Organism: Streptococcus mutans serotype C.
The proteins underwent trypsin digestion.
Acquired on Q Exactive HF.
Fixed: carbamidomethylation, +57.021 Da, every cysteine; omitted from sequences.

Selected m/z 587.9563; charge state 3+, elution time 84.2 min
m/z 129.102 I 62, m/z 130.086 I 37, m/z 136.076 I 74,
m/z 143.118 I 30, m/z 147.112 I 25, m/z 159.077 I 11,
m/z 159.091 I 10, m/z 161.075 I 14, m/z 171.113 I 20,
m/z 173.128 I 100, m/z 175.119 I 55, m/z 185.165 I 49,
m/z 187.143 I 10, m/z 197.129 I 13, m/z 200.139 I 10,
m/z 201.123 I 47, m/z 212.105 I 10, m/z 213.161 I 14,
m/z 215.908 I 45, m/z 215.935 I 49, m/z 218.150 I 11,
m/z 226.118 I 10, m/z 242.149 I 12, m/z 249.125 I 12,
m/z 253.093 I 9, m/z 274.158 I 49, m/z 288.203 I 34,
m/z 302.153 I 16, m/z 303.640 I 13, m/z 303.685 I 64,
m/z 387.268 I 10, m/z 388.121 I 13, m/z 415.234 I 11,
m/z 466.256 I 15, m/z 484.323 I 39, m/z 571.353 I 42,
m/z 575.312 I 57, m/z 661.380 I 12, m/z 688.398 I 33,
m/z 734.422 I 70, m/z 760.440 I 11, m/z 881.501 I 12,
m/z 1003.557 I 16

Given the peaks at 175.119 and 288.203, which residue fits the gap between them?
Gap: 113.084 | Match: leucine or isoleucine (L/I) | Residue mass: 113.084

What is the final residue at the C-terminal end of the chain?
It is arginine (R).

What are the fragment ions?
{"173.128": "a2", "136.076": "imm. Y", "734.422": "y6", "175.119": "y1", "201.123": "b2", "571.353": "y5", "484.323": "y4", "288.203": "y2", "881.501": "y7", "387.268": "y3"}

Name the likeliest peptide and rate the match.
1. TVFEQM[+15.9949]EFYSPVLR	0.99

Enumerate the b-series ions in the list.
b2.

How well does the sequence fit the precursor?
Calculated m/z 587.9554 implies an error of +1.5 ppm.

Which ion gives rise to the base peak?
Peak at m/z 173.128, assigned a2: the first 2 residues (TV), charge 1+, minus CO.

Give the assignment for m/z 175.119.
You are looking at y1 at m/z 175.119, which corresponds to the last residue (R), charge 1+.